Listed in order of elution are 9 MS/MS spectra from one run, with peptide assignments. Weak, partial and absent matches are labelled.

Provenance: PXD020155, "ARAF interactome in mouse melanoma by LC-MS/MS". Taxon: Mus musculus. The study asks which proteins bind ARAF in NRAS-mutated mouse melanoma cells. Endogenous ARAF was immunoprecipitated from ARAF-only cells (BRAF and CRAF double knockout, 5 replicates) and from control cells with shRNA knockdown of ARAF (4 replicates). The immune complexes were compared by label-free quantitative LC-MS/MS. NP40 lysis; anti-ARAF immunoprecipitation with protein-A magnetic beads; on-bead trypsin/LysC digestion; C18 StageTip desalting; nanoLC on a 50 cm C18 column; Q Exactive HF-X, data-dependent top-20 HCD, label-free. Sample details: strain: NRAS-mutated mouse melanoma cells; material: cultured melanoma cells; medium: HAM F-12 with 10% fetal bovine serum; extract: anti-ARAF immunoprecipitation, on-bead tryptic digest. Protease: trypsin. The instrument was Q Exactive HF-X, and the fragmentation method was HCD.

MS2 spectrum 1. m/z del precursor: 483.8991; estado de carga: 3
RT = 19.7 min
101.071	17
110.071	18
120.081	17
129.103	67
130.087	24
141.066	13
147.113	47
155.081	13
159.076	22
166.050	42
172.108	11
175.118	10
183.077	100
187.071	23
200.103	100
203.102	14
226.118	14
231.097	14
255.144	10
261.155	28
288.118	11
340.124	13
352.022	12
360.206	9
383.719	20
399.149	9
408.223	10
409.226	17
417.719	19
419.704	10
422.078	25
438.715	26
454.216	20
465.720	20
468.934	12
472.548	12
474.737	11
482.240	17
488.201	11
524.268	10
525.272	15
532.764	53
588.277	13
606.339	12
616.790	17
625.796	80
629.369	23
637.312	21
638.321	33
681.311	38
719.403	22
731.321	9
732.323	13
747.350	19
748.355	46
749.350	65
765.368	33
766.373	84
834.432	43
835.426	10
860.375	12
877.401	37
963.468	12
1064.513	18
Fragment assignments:
immonium Q 101.071
y1-H2O+ 129.103
y1-NH3+ 130.087
y1+ 147.113
a2+ 172.108
b2-NH3+ 183.077
b2+ 200.103
internal GET 288.118
y6++ 360.206
y7++ 417.719
y8++ 482.240
y9++ 532.764
y10-H2O++ 588.277
y11-H2O++ 616.790
y11++ 625.796
y12-NH3++ 681.311
y6+ 719.403
y7+ 834.432
y8+ 963.468
y9+ 1064.513
What it could be:
- AQGETEDSERLSK (almost certain)
Intensity explained: 44%
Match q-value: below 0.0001

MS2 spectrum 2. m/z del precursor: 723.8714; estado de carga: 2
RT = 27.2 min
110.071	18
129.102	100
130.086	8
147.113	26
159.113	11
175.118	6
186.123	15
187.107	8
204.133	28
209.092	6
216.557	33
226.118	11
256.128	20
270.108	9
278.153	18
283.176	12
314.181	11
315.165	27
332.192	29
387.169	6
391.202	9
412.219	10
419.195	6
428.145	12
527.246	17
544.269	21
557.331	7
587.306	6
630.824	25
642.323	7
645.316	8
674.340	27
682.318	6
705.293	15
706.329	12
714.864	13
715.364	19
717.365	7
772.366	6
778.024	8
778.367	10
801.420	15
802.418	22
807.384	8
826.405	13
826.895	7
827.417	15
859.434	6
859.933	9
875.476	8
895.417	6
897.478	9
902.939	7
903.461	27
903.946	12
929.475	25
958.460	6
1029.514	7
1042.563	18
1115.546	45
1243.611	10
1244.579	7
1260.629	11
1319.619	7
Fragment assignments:
y1-H2O+ 129.102
y1-NH3+ 130.086
y1+ 147.113
a2+ 159.113
y2-H2O+ 186.123
b2+ 187.107
y2+ 204.133
b3-H2O+ 256.128
y3-H2O+ 314.181
y3-NH3+ 315.165
y3+ 332.192
b4-H2O+ 387.169
internal SSML 419.195
y5-NH3+ 527.246
y5+ 544.269
y10++ 587.306
y11++ 630.824
y6+ 645.316
y12++ 674.340
parent-H2O++ 714.864
parent-NH3++ 715.364
y7+ 801.420
b7+ 802.418
a8+ 875.476
b8+ 903.461
y8+ 929.475
y9+ 1042.563
b10+ 1115.546
b11+ 1243.611
y11+ 1260.629
What it could be:
- VSSMLQRTPDQGK (almost certain)
Intensity explained: 64%
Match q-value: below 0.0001

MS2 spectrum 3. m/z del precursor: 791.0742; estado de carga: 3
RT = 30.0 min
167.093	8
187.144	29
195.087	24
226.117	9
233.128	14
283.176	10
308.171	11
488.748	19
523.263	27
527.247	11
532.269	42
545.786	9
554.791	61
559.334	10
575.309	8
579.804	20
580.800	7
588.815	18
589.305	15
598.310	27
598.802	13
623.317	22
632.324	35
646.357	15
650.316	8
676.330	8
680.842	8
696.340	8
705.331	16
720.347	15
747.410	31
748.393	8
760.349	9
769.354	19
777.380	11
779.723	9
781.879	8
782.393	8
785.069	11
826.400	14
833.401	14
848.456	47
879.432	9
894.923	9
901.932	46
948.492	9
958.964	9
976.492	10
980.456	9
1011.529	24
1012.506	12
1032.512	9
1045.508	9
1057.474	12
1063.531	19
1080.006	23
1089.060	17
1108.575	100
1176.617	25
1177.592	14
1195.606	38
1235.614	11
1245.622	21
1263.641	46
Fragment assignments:
a2+ 167.093
b2+ 195.087
b3+ 308.171
b9++ 488.748
b10-H2O++ 523.263
b10++ 532.269
y10-H2O++ 545.786
y10++ 554.791
y5+ 559.334
b11-H2O++ 579.804
b11++ 588.815
y11-H2O++ 589.305
y11++ 598.310
b12-H2O++ 623.317
b12++ 632.324
y6+ 646.357
b13++ 680.842
y7+ 747.410
parent-H2O+++ 785.069
y8+ 848.456
b9+ 976.492
y9+ 1011.529
y19++ 1032.512
b10-H2O+ 1045.508
b10+ 1063.531
y20++ 1089.060
y10+ 1108.575
b11+ 1176.617
y11-H2O+ 1177.592
y11+ 1195.606
b12-H2O+ 1245.622
b12+ 1263.641
What it could be:
- GHLSRPEAQSLSPYTTSANRAK (almost certain)
Intensity explained: 66%
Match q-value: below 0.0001

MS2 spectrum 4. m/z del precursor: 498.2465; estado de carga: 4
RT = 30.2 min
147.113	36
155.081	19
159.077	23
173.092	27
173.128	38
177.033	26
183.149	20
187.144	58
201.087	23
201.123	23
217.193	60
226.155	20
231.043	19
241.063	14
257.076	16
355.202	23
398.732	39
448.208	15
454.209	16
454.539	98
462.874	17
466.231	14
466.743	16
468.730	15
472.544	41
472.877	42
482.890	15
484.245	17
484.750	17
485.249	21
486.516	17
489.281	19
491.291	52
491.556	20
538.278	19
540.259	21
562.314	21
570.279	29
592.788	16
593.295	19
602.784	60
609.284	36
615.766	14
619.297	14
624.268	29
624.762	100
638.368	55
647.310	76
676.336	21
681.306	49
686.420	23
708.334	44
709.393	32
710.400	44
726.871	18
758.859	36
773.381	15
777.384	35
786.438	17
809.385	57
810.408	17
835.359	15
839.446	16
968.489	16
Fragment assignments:
y1+ 147.113
b2+ 159.077
b4-H2O+ 355.202
y7++ 466.231
y9-CH4SO++ 538.278
y9++ 570.279
y11-CH4SO++ 676.336
y11++ 708.334
y12++ 758.859
y6-NH3+ 777.384
y13++ 809.385
What it could be:
- TGTITTFEHAHNM[+15.9949]RVMK (about even)
- TGTITTFEHAHNMRVM[+15.9949]K (less likely)
The doubt is over which residue is modified.

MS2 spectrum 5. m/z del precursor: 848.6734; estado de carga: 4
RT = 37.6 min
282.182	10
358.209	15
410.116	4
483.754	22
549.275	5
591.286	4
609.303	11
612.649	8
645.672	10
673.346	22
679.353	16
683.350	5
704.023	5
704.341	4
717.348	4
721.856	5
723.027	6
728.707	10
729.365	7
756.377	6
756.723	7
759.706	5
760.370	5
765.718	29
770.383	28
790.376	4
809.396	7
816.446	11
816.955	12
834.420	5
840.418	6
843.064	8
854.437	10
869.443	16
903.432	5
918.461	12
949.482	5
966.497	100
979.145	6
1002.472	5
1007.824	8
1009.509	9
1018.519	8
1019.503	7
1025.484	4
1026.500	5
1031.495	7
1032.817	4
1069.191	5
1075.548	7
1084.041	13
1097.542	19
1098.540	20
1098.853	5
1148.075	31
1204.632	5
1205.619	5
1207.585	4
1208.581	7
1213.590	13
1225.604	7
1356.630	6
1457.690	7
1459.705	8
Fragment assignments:
b3-H2O+ 282.182
y3+ 358.209
y9++ 483.754
y10++ 549.275
internal PVSTSH 609.303
b19+++ 612.649
b20+++ 645.672
b21+++ 679.353
y6+ 683.350
b22+++ 723.027
b23+++ 765.718
y7+ 770.383
b24+++ 809.396
b18++ 854.437
y8+ 869.443
b19++ 918.461
y9-NH3+ 949.482
y9+ 966.497
y29+++ 1007.824
b21-H2O++ 1009.509
b21++ 1018.519
y30+++ 1031.495
y31+++ 1069.191
b22-NH3++ 1075.548
b22++ 1084.041
y10+ 1097.542
y10+ M+1 1098.540
b23++ 1148.075
b13+ 1204.632
y11-H2O+ 1207.585
y11-NH3+ 1208.581
b24++ 1213.590
y11+ 1225.604
y12+ 1356.630
y13+ 1457.690
What it could be:
- VSLASPNRGPPGAHGTAHQVTMQMPVSTSHPNK (highly likely)
Intensity explained: 72%
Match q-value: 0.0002

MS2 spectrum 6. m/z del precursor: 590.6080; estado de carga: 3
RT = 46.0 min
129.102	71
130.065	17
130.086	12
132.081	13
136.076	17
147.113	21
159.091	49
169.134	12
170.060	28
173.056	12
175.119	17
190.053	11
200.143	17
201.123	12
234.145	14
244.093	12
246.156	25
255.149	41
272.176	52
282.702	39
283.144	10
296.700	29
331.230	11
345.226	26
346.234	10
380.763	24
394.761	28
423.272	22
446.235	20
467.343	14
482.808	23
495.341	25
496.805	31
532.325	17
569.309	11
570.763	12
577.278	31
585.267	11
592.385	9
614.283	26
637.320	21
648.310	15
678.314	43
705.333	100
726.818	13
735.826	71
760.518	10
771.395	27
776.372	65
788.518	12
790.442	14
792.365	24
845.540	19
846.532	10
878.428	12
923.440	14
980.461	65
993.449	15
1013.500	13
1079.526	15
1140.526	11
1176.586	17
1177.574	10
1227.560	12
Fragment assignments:
y1-H2O+ 129.102
y1-NH3+ 130.086
y1+ 147.113
immonium W 159.091
y2+ 234.145
internal DGA 244.093
a2+ 272.176
y10++ 570.763
y11++ 614.283
y13++ 678.314
y14-H2O++ 726.818
y14++ 735.826
y15++ 792.365
y8+ 878.428
y9+ 993.449
y10+ 1140.526
y11+ 1227.560
What it could be:
- WLDGASFDNERGSTSK (almost certain)
Intensity explained: 31%
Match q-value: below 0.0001
Probable co-eluting peptide: RKPLPPVGFAGAMAEAR/3 at m/z 589.99, with y1+ 175.119, y2+ 246.156, y4+ 446.235, b4+ 495.341, y5+ 577.278, y6+ 648.310, y7+ 705.333, y8+ 776.372, b7+ 788.518, b8+ 845.540, y9+ 923.440, y10+ 980.461, y11+ 1079.526, y12+ 1176.586

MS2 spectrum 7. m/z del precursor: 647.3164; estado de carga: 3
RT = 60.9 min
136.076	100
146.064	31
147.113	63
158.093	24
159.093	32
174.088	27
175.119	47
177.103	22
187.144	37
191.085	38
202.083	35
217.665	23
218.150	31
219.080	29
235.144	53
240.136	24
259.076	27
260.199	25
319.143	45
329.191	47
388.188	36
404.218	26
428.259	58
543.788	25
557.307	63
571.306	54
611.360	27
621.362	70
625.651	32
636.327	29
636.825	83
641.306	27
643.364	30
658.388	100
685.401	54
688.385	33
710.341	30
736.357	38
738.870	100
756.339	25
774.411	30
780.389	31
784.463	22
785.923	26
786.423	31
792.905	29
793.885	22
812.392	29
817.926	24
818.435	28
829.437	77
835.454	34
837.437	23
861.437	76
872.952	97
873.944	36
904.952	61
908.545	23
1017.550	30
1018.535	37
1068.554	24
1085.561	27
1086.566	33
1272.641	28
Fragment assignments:
y1-NH3+ 158.093
y1+ 175.119
a2+ 191.085
b2+ 219.080
y12-CH4SO++ 611.360
parent-H2O+++ 641.306
y12++ 643.364
y6+ 658.388
y14++ 774.411
y15-CH4SO++ 785.923
y15-CH4SO++ M+1 786.423
y15++ 817.926
y15++ M+1 818.435
y16-CH4SO++ 829.437
y16++ 861.437
y17-CH4SO++ 872.952
y17++ 904.952
What it could be:
- MSSSFDRM[+15.9949]GPGIGAILER (highly likely)
Intensity explained: 30%
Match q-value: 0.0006
Probable co-eluting peptide: NSNM[+15.9949]GFWDDAVKEVGPR/3 at m/z 646.63, with b2+ 202.083, y4+ 428.259, y5+ 557.307, y6+ 685.401, y10+ 1085.561

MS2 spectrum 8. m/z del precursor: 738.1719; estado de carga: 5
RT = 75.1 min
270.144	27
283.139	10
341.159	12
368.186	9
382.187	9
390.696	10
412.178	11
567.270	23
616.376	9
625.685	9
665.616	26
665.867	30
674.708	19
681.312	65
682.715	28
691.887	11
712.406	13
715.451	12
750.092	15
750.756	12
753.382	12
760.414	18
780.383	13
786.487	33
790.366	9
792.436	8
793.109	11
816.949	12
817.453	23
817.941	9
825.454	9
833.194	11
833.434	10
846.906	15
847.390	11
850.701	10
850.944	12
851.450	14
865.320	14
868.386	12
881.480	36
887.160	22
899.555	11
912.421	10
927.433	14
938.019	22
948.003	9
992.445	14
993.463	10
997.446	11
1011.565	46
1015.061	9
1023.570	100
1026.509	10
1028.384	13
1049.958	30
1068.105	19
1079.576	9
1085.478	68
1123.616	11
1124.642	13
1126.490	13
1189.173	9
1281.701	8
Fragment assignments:
internal PNA 283.139
y15+++ 625.685
y16+++ 674.708
y11++ 691.887
y17+++ 712.406
y18+++ 750.092
y12++ 760.414
y19+++ 793.109
y13++ 816.949
b9+ 865.320
y14++ 881.480
y22+++ 887.160
y15++ 938.019
y16++ 1011.565
b10+ 1028.384
y17++ 1068.105
y18++ 1124.642
y19++ 1189.173
y21++ 1281.701
What it could be:
- GGGYENESAYPNAELIFLEIHNIHVMRESLRK (highly likely)
Intensity explained: 28%
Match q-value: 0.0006

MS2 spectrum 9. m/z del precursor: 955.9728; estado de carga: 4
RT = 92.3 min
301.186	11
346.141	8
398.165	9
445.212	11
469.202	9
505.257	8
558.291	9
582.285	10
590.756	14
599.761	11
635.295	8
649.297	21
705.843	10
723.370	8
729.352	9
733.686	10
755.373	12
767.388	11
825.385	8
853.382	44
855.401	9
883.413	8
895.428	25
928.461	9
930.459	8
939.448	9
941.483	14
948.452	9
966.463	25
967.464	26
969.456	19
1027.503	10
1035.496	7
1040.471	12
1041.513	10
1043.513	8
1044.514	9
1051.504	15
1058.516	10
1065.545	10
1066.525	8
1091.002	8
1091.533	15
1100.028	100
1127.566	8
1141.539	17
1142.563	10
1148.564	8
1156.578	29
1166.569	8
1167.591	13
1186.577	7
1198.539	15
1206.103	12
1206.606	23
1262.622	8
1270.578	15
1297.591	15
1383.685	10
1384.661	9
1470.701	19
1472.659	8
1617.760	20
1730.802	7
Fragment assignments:
internal PTM[+15.9949] 346.141
internal PGNE 398.165
internal PTM[+15.9949]V 445.212
internal PGNEA 469.202
y4+ 505.257
internal PTM[+15.9949]VL 558.291
internal PGNEAL 582.285
b11-H2O++ 590.756
b11++ 599.761
b12++ 649.297
b13++ 705.843
y20+++ 733.686
b14++ 755.373
y6+ 767.388
a8+ 825.385
b8+ 853.382
y8+ 969.456
y9+ 1040.471
b10+ 1051.504
y20-H2O++ 1091.002
y20-NH3++ 1091.533
y20++ 1100.028
y10+ 1141.539
y21++ 1156.578
b22-NH3++ 1167.591
b11+ 1198.539
y22++ 1206.103
y22++ M+1 1206.606
y23++ 1262.622
y11+ 1270.578
b12+ 1297.591
y12+ 1383.685
y13+ 1470.701
y14+ 1617.760
What it could be:
- KYSGSSGWPTM[+15.9949]VLVLPGNEALFSLETASDYVKDDK (highly likely)
Intensity explained: 64%
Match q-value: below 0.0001